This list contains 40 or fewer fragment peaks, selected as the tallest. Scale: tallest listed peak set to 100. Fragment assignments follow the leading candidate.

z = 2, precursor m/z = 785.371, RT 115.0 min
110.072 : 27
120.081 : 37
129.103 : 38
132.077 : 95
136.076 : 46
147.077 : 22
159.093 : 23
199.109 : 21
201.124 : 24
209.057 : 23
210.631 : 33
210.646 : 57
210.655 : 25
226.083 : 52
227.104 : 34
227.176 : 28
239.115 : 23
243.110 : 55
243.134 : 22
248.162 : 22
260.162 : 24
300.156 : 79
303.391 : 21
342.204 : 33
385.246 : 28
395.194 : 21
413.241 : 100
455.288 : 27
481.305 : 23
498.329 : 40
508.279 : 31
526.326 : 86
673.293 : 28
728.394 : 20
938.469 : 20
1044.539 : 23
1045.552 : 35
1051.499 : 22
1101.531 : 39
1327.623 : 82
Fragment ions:
120.081	imm F
129.103	y1-H2O
136.076	imm Y
159.093	imm W
226.083	b2-NH3
243.110	b2
248.162	y2
938.469	y7
1101.531	y8
1327.623	y10
Candidate peptides:
* NQPEYFEEWVTK, 80%
Neutral mass: 1568.727 Da

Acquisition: Material from Drosophila melanogaster was analysed. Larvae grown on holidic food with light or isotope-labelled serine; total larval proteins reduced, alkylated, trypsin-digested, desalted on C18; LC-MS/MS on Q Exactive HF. Protease for the digest: trypsin. For these spectra the fragmentation method was HCD.